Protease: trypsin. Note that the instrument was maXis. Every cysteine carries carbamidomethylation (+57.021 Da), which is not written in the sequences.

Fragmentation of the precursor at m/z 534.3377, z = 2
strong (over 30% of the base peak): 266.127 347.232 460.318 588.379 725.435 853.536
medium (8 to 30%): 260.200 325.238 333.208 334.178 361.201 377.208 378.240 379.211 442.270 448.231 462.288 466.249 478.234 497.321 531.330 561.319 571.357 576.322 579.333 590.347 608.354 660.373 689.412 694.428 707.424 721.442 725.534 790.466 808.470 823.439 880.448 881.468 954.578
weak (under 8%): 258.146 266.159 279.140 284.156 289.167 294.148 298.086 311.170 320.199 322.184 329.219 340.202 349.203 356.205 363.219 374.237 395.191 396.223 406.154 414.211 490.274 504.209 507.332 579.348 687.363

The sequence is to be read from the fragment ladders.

Charge 2+ and m/z 534.3377 put the neutral mass of the precursor at 1066.661 Da.

y ladder, read from the C-terminal end, beginning with water plus a proton (19.018):
y2 260.200: +241.182 = a gap, perhaps K + L/I
y3 347.232: +87.032 = S
y4 460.318: +113.086 = L/I
y5 588.379: +128.061 = Q
y6 725.435: +137.056 = H
y7 853.536: +128.101 = K
y8 954.578: +101.042 = T
From the last y ion to the whole peptide (MH+): 113.09 = L/I

Series: b; read from: N-terminus; start: a proton (1.007):
b ion 608.354: +607.347 = residues not identified by this step
b ion 721.442: +113.088 = L/I
b ion 808.470: +87.028 = S
MH+ less water exceeds the last b ion by 241.19, corresponding to a gap, perhaps K + L/I

Sequence with mass gaps: LTKHQLS[241.182 Da]. Read L as L or I.

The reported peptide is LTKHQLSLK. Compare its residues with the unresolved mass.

241.182: LK, 241.179 by calculation
Peptide mass: 1066.650 Da (calculated).

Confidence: very strong
Peaks accounted for:
| m/z | ion |
|---|---|
| 260.200 | y2 |
| 266.127 | HQ internal |
| 329.219 | y3-H2O |
| 347.232 | y3 |
| 363.219 | y6 2+ |
| 379.211 | HQL internal |
| 396.223 | b7-NH3 2+ |
| 442.270 | QLSL internal |
| 460.318 | y4 |
| 462.288 | b4-H2O |
| 571.357 | y5-NH3 |
| 588.379 | y5 |
| 590.347 | b5-H2O |
| 608.354 | b5 |
| 707.424 | y6-H2O |
| 721.442 | b6 |
| 725.435 | y6 |
| 790.466 | b7-H2O |
| 808.470 | b7 |
| 853.536 | y7 |
| 954.578 | y8 |